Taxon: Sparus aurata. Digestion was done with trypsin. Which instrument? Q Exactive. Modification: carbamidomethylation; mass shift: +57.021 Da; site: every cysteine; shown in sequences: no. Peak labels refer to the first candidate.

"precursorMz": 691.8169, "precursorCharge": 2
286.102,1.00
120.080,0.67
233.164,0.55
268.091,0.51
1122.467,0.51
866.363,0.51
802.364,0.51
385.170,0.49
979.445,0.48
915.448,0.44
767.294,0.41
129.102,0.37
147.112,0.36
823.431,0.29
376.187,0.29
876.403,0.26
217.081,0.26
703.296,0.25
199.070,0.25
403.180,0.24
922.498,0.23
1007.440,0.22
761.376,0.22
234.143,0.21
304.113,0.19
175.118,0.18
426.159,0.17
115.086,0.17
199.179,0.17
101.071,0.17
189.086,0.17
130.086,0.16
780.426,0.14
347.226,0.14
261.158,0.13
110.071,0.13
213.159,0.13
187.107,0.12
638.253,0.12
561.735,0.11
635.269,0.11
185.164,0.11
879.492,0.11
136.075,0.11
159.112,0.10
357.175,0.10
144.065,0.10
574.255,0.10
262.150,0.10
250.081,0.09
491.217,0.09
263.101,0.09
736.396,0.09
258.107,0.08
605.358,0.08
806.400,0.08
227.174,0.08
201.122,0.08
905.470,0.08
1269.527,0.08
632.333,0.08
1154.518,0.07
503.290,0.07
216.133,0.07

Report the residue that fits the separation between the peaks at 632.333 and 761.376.
A residue mass of 129.043, that of glutamate (E), matches the observed gap of 129.043.

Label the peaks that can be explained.
120.080 F immonium, 129.102 y1-H2O+, 130.086 y1-NH3+, 147.112 y1+, 201.122 y2-NH3+, 233.164 a2+, 261.158 b2+, 376.187 b3+, 503.290 y4+, 561.735 y9++, 632.333 y5+, 635.269 y10++, 761.376 y6+, 876.403 y7+, 1007.440 y8+, 1122.467 y9+, 1269.527 y10+

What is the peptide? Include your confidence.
{"LFDMDEEERAK": "99%"}

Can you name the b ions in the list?
b2 and b3.

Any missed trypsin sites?
Yes, 1: after R9.

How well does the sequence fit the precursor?
Calculated m/z: 691.8165; error: +0.6 ppm.

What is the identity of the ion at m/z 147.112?
m/z 147.112, ion y1+, the last residue (K), charge 1+.